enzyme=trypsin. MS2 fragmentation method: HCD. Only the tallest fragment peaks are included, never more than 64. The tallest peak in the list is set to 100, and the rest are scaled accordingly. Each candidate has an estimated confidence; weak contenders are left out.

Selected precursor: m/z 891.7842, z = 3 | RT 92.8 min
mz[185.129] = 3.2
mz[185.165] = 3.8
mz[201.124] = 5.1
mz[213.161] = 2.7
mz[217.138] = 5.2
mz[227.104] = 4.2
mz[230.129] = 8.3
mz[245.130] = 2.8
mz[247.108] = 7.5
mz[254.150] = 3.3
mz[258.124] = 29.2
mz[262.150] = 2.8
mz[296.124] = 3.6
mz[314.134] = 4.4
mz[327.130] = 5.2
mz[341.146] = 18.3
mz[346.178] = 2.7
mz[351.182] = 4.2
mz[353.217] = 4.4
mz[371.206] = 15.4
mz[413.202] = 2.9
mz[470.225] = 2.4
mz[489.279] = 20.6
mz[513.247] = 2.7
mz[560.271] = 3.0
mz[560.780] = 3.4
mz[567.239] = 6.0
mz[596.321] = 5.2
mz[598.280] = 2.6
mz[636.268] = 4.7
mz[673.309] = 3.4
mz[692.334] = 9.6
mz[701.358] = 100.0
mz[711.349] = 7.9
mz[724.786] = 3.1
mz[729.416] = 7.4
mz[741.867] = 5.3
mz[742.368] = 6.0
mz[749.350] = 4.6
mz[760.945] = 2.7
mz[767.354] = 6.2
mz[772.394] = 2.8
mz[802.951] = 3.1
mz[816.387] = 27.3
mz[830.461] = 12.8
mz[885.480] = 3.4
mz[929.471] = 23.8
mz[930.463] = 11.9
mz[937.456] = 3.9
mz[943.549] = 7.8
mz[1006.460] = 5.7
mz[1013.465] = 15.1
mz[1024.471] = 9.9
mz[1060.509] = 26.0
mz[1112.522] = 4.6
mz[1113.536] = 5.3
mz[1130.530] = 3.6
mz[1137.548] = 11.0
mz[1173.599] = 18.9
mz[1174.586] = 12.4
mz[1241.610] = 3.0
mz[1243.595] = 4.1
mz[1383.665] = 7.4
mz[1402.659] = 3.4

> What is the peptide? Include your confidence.
WALPGADPESIYTVLMIDPDNLSR (99%)

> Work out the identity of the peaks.
y6 (701.358); b2 (258.124); y7 (816.387); y9 (1060.509); y8 (929.471); y4 (489.279); y10 (1173.599); internal PGAD (341.146); b3 (371.206); b11 (1137.548); b10 (1024.471); a2 (230.129); b7 (711.349); b13-H2O (1383.665); internal PGADPE (567.239); b10-H2O (1006.460); internal LM-CO (217.138); b6 (596.321); internal PDN (327.130); internal SI (201.124); internal PES (314.134); internal PE (227.104); y6 2+ (351.182); b9 (937.456); internal VL-CO (185.165); internal PES-H2O (296.124); internal AL (185.129); internal LM (245.130); y2 (262.150); internal VL (213.161)

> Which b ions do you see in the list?
b2, b3, b6, b7, b9, b10 and b11.

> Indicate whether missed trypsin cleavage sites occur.
It has none.

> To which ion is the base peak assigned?
The signal at m/z 701.358 corresponds to y6, namely the last 6 residues (PDNLSR), charge 1+.

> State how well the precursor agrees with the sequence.
m/z calculated: 891.7791. Resulting error: +5.7 ppm.